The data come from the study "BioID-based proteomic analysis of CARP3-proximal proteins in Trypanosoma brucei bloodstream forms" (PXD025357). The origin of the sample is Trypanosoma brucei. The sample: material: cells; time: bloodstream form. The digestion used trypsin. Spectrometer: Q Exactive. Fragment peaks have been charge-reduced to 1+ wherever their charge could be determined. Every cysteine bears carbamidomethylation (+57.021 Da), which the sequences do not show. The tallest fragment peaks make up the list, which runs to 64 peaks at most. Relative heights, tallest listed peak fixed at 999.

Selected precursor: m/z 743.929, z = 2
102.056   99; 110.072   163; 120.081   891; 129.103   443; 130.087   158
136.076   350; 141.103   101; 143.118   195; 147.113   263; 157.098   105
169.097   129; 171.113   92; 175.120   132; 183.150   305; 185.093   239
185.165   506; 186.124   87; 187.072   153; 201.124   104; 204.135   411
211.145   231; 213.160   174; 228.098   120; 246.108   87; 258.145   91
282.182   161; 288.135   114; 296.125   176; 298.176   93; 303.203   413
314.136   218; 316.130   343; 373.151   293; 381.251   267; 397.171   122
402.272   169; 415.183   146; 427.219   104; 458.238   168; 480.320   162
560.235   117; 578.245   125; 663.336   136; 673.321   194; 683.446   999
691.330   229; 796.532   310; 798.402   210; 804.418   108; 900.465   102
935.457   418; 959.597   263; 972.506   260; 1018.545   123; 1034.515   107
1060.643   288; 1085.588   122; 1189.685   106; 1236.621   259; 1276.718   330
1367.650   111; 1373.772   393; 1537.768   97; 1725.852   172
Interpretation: LPSETYLPALVVGK
Probability: 0.99
Species: Trypanosoma brucei
Order not shown by the fragments: P8-A9
Labelled peaks: {"imm. E": 102.06, "y1-H2O": 129.10, "y1-NH3": 130.09, "imm. Y": 136.08, "internal-PA-CO": 141.10, "y1": 147.11, "internal-VG": 157.10, "internal-PA": 169.10, "a2": 183.15, "internal-PS": 185.09, "internal-LV-CO": 185.17, "y2-H2O": 186.12, "y2": 204.14, "b2": 211.15, "internal-LV": 213.16, "internal-LPA": 282.18, "internal-PSE-H2O": 296.13, "b3": 298.18, "y3": 303.20, "internal-PSE": 314.14, "internal-PALV": 381.25, "y4": 402.27, "internal-PSET": 415.18, "b4": 427.22, "internal-PALVV": 480.32, "internal-PSETY": 578.25, "a6": 663.34, "b6-H2O": 673.32, "y7": 683.45, "b6": 691.33, "y8": 796.53, "b7": 804.42, "y9": 959.60, "b9": 972.51, "y10": 1060.64, "b10": 1085.59, "y11": 1189.69, "y12": 1276.72, "y13": 1373.77}